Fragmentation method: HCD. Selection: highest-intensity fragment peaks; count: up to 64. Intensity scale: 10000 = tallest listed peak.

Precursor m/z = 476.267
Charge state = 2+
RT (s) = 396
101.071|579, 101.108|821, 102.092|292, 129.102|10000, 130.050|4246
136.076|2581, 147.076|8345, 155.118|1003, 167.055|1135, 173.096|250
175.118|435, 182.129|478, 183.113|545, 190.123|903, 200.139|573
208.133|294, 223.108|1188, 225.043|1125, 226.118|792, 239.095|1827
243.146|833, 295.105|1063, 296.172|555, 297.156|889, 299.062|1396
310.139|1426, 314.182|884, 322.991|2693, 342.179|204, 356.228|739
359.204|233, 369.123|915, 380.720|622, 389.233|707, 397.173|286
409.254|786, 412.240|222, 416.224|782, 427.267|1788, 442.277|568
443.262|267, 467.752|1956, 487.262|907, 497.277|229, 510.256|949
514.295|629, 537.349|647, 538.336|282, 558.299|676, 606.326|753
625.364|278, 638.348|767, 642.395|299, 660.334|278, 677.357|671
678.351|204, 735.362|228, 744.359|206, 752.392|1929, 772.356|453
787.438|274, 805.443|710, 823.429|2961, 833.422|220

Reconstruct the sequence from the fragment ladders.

The 2+ precursor at m/z 476.267 corresponds to a neutral mass of 950.519 Da.

y series from the C-terminal end, starting value H2O + H+ (19.018):
y1 147.076: +128.058 = Q
y2 310.139: +163.063 = Y
y3 397.173: +87.034 = S
y4 510.256: +113.083 = L/I
y5 638.348: +128.092 = K
y6 752.392: +114.044 = N
y7 823.429: +71.037 = A
Subtracting the last y ion from MH+: 128.10 = K

The b ions, taken from the N-terminus, build up from a proton (1.007):
b2 200.139: +199.132 = maybe A + K; order not shown
b3 314.182: +114.043 = N
b4 442.277: +128.095 = K
b6 642.395: +200.118 = maybe L/I + S, or T + V; order not shown
From the end of the b ladder to the whole peptide (MH+, less water): 291.12 = maybe Q + Y; order not shown

For the matched peptide, KANKISYQ, the calculated mass is 950.519 Da. These steps cannot tell L from I.

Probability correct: 99%
Fragment matches: 147.08 y1+ +Q; 310.14 y2+ +Y; 397.17 y3+ +S; 510.26 y4+ +I; 638.35 y5+ +K; 752.39 y6+ +N; 823.43 y7+ +A; 200.14 b2+ +KA; 314.18 b3+ +N; 442.28 b4+ +K; 642.40 b6+ +IS; 130.05 y1-NH3+; 735.36 y6-NH3+; 182.13 b2-H2O+; 183.11 b2-NH3+; 296.17 b3-H2O+; 297.16 b3-NH3+; 537.35 b5-H2O+; 538.34 b5-NH3+; 625.36 b6-NH3+; 787.44 b7-H2O+; 101.11 a1+; 467.75 parent-NH3++; 243.15 internal NK; 356.23 internal NKI; 427.27 internal ANKI; 443.26 internal NKIS; 101.07 imm. Q; 136.08 imm. Y